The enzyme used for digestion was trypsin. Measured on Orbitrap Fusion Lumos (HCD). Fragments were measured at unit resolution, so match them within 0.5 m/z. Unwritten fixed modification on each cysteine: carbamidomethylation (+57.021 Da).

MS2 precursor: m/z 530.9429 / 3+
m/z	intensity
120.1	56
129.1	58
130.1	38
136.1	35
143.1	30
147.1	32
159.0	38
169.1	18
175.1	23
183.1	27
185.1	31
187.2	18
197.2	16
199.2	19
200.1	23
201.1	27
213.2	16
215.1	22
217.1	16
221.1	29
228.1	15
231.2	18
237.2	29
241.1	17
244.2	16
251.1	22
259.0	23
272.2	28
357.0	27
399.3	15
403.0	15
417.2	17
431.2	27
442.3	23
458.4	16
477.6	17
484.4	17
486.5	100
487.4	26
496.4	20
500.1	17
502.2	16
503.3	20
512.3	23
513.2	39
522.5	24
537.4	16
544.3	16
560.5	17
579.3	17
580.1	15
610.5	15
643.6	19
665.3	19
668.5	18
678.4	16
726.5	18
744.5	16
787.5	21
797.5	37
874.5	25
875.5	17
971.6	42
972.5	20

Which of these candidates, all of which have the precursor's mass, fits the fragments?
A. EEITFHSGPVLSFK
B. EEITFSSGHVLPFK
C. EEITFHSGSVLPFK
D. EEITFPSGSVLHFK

Answer: D
b and y ions with a match: 7 for A, 9 for B, 7 for C and 11 for D.

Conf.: 0.99
Assigned peaks:
486.5 y9++
129.1 y1-H2O+
120.1 imm(F)
971.6 y9+
147.1 y1+
431.2 y3+
874.5 y8+
259.0 b2+
787.5 y7+
972.5 y9+ isotope
643.6 y5+
231.2 a2+
875.5 y8+ isotope
241.1 b2-H2O+
544.3 y4+
610.5 y11++
403.0 b7++